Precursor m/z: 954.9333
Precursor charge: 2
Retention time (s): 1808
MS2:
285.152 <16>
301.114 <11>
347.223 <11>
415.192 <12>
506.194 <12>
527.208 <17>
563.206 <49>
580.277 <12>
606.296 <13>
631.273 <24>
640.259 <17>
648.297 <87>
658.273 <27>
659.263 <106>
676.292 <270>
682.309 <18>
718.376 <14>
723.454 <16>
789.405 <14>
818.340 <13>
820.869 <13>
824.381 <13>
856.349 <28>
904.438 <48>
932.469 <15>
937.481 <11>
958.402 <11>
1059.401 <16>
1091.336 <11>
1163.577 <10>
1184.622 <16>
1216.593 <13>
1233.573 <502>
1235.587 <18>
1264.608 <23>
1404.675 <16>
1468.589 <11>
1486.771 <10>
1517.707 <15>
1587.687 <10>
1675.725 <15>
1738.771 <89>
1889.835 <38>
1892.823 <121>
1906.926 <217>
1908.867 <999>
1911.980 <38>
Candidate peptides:
#1 FDENGIPTMDAAGNELSK (prob. 99%)
Modifications: none
Formula: C80H125N21O31S
Calculated mass: 1907.8571 Da
Protein's organism: Periconia digitata
Neutral mass: 1907.852 Da
Order taken from the database: F1-E3, P7-M9, A12-E15, S17-K18
What each peak is:
  1908.867 parent
  1233.573 y12
  676.292 b6
  659.263 b6-NH3
  648.297 a6
  563.206 b5
  904.438 y9
  658.273 b6-H2O
  1517.707 y15
  1675.725 b16
  789.405 y8
  718.376 y7
  506.194 b4
  347.223 y3
  301.114 int ENG

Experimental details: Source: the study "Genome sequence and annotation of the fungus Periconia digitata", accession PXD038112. The biological material was derived from Periconia digitata. Sample conditions: strain: Y3 (CNCM I-4278); material: mycelium. The proteins underwent trypsin digestion. For these measurements the instrument was timsTOF Pro.